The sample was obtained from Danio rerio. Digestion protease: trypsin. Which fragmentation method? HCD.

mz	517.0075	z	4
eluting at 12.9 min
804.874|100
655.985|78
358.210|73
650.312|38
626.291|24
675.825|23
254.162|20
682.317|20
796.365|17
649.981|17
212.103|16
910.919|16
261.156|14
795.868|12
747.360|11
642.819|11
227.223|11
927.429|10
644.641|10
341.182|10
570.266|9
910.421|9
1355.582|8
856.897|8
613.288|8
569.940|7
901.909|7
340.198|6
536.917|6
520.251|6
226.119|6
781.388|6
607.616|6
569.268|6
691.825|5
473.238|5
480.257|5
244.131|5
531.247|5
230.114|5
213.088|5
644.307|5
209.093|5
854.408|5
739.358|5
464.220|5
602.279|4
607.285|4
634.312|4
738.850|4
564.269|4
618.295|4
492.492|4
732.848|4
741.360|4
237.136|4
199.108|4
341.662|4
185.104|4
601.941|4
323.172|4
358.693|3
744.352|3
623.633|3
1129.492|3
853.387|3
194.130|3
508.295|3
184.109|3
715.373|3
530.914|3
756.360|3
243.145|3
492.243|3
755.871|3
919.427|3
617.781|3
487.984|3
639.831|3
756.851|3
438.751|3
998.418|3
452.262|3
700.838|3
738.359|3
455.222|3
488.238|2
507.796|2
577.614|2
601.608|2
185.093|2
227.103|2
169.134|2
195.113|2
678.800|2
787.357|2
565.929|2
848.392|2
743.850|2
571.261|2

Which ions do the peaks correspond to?
y2 (261.156), y3 (358.210), y4 (473.238), y6 (715.373), y11++ (642.819), y13++ (743.850), y15++ (856.897), y16+++ (623.633), y17+++ (655.985), y17++++ (492.243), b7 (781.388), b12++ (675.825), b13++ (732.848), b15++ (854.408), b15+++ (569.940), y2-H2O (243.145), y2-NH3 (244.131), y3-H2O (340.198), y3-NH3 (341.182), y4-H2O (455.222), y8-NH3 (910.421), y11-NH3++ (634.312), y12-NH3++ (691.825), y15-NH3++ (848.392), a2 (169.134), int PRPE (480.257), int PRPESD (682.317), y17++++ 13C (492.492), y13++ 13C (744.352)

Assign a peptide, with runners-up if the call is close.
VPRPESDSNRPDNKDPNK
Certainty: 99%
Other possibilities: n/a